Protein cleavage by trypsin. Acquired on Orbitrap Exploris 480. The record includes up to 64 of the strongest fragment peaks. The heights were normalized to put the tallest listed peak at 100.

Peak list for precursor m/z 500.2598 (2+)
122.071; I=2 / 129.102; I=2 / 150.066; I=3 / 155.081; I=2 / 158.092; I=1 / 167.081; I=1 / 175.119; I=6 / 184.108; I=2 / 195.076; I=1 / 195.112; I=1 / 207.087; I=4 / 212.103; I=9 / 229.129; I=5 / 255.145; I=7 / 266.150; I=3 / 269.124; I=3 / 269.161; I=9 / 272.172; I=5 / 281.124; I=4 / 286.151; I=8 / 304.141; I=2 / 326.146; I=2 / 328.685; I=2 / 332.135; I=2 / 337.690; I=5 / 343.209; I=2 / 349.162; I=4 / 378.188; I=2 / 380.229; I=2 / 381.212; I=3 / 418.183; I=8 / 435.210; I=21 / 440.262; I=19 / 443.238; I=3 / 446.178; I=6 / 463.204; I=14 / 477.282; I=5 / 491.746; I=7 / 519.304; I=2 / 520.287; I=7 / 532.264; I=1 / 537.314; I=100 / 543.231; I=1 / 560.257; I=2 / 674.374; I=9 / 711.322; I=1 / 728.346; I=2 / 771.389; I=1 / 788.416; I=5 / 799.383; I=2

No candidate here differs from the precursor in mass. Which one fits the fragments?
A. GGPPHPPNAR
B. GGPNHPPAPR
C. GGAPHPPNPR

B fits best. The b and y ions that match come to 4 for A, 15 for B and 4 for C.

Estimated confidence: 99%
Fragment annotation: int(GP) (155.081), y1-NH3 (158.092), y1 (175.119), a3 (184.108), int(PP) (195.112), b3 (212.103), y2-NH3 (255.145), int(PPA) (266.150), int(GPN) (269.124), y5++ (269.161), y2 (272.172), b4 (326.146), y6++ (337.690), y3 (343.209), int(PNH) (349.162), a5 (435.210), y4 (440.262), y8++ (443.238), b5-NH3 (446.178), b5 (463.204), parent-NH3++ (491.746), y5-NH3 (520.287), a6 (532.264), y5 (537.314), b6-NH3 (543.231), b6 (560.257), y6 (674.374), b8-NH3 (711.322), b8 (728.346), y7-NH3 (771.389), y7 (788.416)